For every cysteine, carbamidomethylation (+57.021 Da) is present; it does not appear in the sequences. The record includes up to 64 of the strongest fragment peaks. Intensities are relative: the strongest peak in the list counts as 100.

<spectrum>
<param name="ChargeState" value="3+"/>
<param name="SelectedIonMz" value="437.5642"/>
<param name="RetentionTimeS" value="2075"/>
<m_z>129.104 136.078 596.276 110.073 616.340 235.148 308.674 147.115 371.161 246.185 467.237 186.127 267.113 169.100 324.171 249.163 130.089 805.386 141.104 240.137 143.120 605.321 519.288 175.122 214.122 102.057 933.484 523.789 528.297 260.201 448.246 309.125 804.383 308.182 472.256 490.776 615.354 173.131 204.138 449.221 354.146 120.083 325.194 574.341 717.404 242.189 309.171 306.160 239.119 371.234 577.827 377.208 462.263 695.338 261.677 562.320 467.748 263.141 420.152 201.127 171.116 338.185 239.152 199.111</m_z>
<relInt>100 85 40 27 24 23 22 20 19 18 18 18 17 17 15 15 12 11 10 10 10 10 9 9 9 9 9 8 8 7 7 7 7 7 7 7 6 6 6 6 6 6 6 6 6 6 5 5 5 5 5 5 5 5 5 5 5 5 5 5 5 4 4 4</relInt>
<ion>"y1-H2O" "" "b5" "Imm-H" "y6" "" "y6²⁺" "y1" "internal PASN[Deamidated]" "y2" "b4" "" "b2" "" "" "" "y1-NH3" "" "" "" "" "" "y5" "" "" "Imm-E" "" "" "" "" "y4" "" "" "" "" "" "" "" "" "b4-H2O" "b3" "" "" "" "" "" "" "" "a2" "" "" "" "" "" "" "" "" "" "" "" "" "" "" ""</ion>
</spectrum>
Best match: HESLEVPASN[Deamidated]VK
Confidence in the match: 0.98
Alternatives: none in contention
Modified residues: deamidation on N10
Chemical formula: C56H91N15O21
Calculated monoisotopic mass: 1309.6514 Da
Precursor mass error: +14.8 ppm
Intensity explained: 45%
Cleavages seen: 9 of 11
Taxon: Brochothrix thermosphacta
Order taken from the database: H1-E2, S9-N10

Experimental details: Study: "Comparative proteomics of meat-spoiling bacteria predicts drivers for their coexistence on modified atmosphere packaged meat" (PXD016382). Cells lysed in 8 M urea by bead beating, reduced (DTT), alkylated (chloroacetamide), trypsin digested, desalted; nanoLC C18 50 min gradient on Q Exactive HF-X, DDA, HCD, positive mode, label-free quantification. Sample details: material: bacterial cells; medium: meat simulation medium; time: exponential growth phase. The enzyme used for digestion was trypsin. Instrument and fragmentation method: Q Exactive HF-X, HCD.